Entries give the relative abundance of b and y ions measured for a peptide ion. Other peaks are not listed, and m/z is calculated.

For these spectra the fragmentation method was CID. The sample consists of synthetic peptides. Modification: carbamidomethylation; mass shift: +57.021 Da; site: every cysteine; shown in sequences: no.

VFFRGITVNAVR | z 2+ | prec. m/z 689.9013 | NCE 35
247.144 11 b2
330.195 3 y6^2
345.224 5 y3
394.213 3 b3
459.267 16 y4
460.771 3 b8^2
493.299 5 y9^2
517.793 5 b9^2
550.314 32 b4
553.311 11 b10^2
558.336 29 y5
566.833 13 y10^2
602.846 3 b11^2
607.335 3 b5
640.367 3 y11^2
659.383 47 y6
720.419 11 b6
772.468 13 y7
821.467 11 b7
829.489 100 y8
920.535 16 b8
1034.578 13 b9
1105.615 29 b10
1204.684 58 b11

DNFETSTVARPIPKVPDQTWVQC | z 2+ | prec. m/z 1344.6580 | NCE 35
406.175 1 y3
592.255 7 y4
607.236 3 b5
609.791 8 b11^2
666.333 1 b12^2
693.302 3 y5
694.268 2 b6
795.316 2 b7
821.361 13 y6
828.441 2 b15^2
876.968 3 b16^2
894.384 2 b8
897.970 2 y15^2
934.481 6 b17^2
936.388 2 y7
947.504 4 y16^2
965.421 2 b9
998.028 6 y17^2
1033.441 68 y8
1041.544 5 y18^2
1049.034 1 b19^2
1092.068 18 y19^2
1121.522 48 b10
1132.509 13 y9
1142.074 6 b20^2
1191.608 12 b21^2
1218.575 3 b11
1230.123 4 y21^2
1255.637 44 b22^2
1260.604 4 y10
1287.145 86 y22^2
1331.659 66 b12
1357.657 31 y11
1428.712 3 b13
1470.741 1 y12
1556.807 30 b14
1567.794 17 y13
1655.875 100 b15
1723.895 9 y14
1752.928 4 b16
1794.932 13 y15
1867.955 43 b17
1894.000 3 y16
1995.048 1 y17
1996.013 7 b18

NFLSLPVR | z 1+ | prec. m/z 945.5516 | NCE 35
371.240 100 y3
375.203 71 b3
462.235 71 b4
484.324 62 y4
571.356 53 y5
575.319 24 b5
672.372 12 b6
684.440 53 y6
771.440 41 b7
831.509 53 y7

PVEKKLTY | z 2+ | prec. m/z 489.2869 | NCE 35
182.081 11 y1
197.128 32 b2
283.129 20 y2
326.171 17 b3
348.226 3 b6^2
391.226 2 y6^2
396.213 2 y3
398.750 78 b7^2
440.761 32 y7^2
454.266 8 b4
524.308 14 y4
582.361 18 b5
652.403 31 y5
695.445 19 b6
781.445 100 y6
796.493 11 b7
880.514 18 y7

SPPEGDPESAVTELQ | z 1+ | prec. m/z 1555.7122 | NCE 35
490.251 1 y4
583.236 13 b6
660.356 3 y6
747.388 3 y7
809.331 25 b8
896.363 11 b9
967.400 25 b10
973.484 63 y9
1066.469 74 b11
1145.532 4 y11
1167.516 17 b12
1296.559 80 b13
1371.627 64 y13
1409.643 100 b14
1468.680 19 y14

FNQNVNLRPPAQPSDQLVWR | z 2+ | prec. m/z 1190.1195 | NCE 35
573.351 3 y4
603.289 4 b5
690.363 1 b12^2
697.365 3 y12^2
701.409 90 y5
775.415 3 y13^2
782.405 1 b14^2
816.436 2 y6
830.416 3 b7
831.957 5 y14^2
888.979 4 y15^2
903.468 2 y7
903.948 2 b16^2
938.513 5 y16^2
960.490 4 b17^2
986.517 36 b8
995.534 5 y17^2
1000.521 24 y8
1010.024 3 b18^2
1059.564 7 y18^2
1083.569 2 b9
1103.064 2 b19^2
1116.585 5 y19^2
1128.580 6 y9
1180.622 7 b10
1199.617 5 y10
1251.659 4 b11
1296.670 3 y11
1379.718 14 b12
1393.722 70 y12
1563.803 2 b14
1662.907 6 y14
1678.830 100 b15
1806.888 2 b16
1919.972 2 b17

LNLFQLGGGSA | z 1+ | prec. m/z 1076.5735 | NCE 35
341.218 4 b3
461.235 10 y6
488.287 9 b4
589.294 20 y7
616.345 30 b5
729.429 64 b6
736.362 24 y8
786.451 40 b7
843.472 37 b8
849.446 15 y9
900.494 39 b9
963.489 14 y10
987.526 100 b10

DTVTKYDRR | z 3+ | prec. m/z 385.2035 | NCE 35
166.114 30 y2^2
175.119 13 y1
217.082 10 b2
305.159 5 y4^2
316.150 5 b3
331.220 14 y2
354.682 5 b6^2
369.206 15 y5^2
412.195 4 b7^2
417.198 4 b4
419.730 97 y6^2
446.247 3 y3
469.264 100 y7^2
490.246 6 b8^2
519.788 8 y8^2
708.356 1 b6
823.383 9 b7